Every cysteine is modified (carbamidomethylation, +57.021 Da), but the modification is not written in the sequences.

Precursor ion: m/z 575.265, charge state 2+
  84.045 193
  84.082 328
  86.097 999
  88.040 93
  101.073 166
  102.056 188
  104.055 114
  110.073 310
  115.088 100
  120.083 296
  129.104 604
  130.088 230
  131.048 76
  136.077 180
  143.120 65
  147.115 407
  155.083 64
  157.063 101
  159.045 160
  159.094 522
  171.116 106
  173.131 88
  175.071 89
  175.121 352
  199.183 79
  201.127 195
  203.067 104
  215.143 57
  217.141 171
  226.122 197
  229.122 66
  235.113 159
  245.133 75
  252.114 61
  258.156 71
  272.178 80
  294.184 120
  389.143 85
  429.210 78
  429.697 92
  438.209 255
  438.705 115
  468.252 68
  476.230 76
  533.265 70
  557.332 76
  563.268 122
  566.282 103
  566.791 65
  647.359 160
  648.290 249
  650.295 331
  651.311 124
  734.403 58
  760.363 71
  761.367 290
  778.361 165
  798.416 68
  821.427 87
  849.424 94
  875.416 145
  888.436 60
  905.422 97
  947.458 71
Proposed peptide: SDWIDEQEK
Match probability: 99%
Modified residues: none
Chemical formula: C49H72N12O20
Intensity explained: 44%
Bond coverage: 5 of 8
From protein: Interleukin enhancer-binding factor 3 (ILF3, Q12906)
Location: 46-54
Taxon: Homo sapiens
Measured neutral mass: 1148.515 Da
Termini: one end was not made by the enzyme
Matched peaks:
147.115: y_1
533.265: y_4
648.290: y_5
761.367: y_6
947.458: y_7
203.067: b_2
389.143: b_3
129.104: y_1-H2O
130.088: y_1-NH3
175.071: a_2
84.045: imm(E-H2O)
84.082: imm(K-NH3)
86.097: imm(L/I)
88.040: imm(D)
101.073: imm(Q)
102.056: imm(E)
159.094: imm(W)

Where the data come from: The material is from Homo sapiens. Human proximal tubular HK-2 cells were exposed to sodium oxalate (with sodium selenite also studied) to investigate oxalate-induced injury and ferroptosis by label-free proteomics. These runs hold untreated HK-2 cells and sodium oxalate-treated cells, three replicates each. Sample details: strain: HK-2; material: cells; treatment: sodium oxalate. The digest was prepared with trypsin. Fragmentation was carried out by HCD, with Q Exactive as the instrument.